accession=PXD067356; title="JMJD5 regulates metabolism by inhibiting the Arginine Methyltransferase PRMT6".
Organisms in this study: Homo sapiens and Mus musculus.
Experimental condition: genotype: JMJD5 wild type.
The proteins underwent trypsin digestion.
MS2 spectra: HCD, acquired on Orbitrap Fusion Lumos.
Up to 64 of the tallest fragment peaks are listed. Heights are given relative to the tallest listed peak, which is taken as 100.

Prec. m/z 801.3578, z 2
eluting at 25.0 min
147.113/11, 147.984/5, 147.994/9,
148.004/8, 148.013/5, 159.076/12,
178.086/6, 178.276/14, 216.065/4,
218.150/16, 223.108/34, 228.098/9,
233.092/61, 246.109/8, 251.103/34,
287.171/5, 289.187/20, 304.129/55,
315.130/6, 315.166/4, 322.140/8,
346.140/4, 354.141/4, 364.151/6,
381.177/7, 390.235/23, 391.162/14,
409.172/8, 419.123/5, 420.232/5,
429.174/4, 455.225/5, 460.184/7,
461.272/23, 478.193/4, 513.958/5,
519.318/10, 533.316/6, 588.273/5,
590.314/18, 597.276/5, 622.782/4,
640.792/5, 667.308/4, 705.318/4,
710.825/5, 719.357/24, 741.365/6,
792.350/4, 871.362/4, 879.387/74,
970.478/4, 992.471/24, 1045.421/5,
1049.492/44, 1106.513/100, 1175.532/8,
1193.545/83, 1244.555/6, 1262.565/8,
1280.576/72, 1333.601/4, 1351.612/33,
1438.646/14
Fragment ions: 147.113 is y1, 159.076 is int(SA), 218.150 is y2, 223.108 is a2, 228.098 is int(SAS-H2O), 233.092 is b2-H2O, 246.109 is int(SAS), 251.103 is b2, 289.187 is y3, 304.129 is b3-H2O, 315.166 is int(SGGL), 322.140 is b3, 381.177 is a4, 390.235 is y4, 391.162 is b4-H2O, 409.172 is b4, 419.123 is int(C[Carbamidomethyl]EE), 460.184 is int(GLC[Carbamidomethyl]E), 461.272 is y5, 478.193 is b5-H2O, 588.273 is y12-H2O++, 590.314 is y6, 597.276 is y12++, 640.792 is y13++, 667.308 is y14-H2O++, 705.318 is b8-H2O, 710.825 is y15-H2O++, 719.357 is y7, 792.350 is precursor-H2O++, 879.387 is y8, 992.471 is y9, 1049.492 is y10, 1106.513 is y11, 1175.532 is y12-H2O, 1193.545 is y12, 1262.565 is y13-H2O, 1280.576 is y13, 1333.601 is y14-H2O, 1351.612 is y14, 1438.646 is y15
Rank 1: YSASSGGLC[Carbamidomethyl]EEATAAK (confident)
Modified residues: carbamidomethylation on C9
Elemental formula: C65H104N18O27S
Calculated mass: 1600.7039 Da
Explained intensity: 86%
Backbone bonds with an ion: 15 of 15
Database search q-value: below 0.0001
Protein's organism: Homo sapiens
Residues the ladder does not order: none